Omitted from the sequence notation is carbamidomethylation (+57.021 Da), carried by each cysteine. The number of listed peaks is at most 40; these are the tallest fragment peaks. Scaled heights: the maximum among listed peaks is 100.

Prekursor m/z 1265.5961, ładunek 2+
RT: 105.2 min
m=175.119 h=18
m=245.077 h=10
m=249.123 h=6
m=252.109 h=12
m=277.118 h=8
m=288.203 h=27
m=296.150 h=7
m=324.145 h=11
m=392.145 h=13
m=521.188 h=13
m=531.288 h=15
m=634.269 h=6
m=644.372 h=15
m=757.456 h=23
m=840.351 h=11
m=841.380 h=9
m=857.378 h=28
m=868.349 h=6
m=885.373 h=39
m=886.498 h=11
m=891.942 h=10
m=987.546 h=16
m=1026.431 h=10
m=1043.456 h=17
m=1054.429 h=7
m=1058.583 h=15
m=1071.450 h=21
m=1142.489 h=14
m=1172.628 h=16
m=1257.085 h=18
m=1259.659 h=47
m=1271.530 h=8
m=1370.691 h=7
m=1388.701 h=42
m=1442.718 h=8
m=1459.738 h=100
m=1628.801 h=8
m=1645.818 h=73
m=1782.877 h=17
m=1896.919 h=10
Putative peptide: FEDELNHWAESNATELLNEIR, 99%
Calculated monoisotopic mass: 2529.1772 Da
Matched intensity: 96%
From protein: ATP synthase subunit alpha (atpA, P63675)
Species: Staphylococcus aureus
Ion assignments: y1 (175.119), internal ED (245.077), a2 (249.123), internal NH (252.109), b2 (277.118), y2 (288.203), internal HW-CO (296.150), internal HW (324.145), b3 (392.145), b4 (521.188), y4 (531.288), b5 (634.269), y5 (644.372), y6 (757.456), a7 (857.378), b7-NH3 (868.349), b7 (885.373), y7 (886.498), y15^2 (891.942), y8 (987.546), a8 (1043.456), b8-NH3 (1054.429), y9 (1058.583), b8 (1071.450), b9 (1142.489), y10 (1172.628), precursor-NH3^2 (1257.085), y11 (1259.659), b10 (1271.530), y12-H2O (1370.691), y12 (1388.701), y13-NH3 (1442.718), y13 (1459.738), y14-NH3 (1628.801), y14 (1645.818), y15 (1782.877), y16 (1896.919)

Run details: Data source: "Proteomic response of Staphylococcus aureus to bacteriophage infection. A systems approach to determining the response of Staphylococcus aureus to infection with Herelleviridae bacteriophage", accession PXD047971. Organism(s): Staphylococcus aureus. Sample details: strain: SA191REV (sequence type 239); material: cells; medium: LB. Protein digestion was performed with trypsin. MS/MS acquired on Q Exactive HF.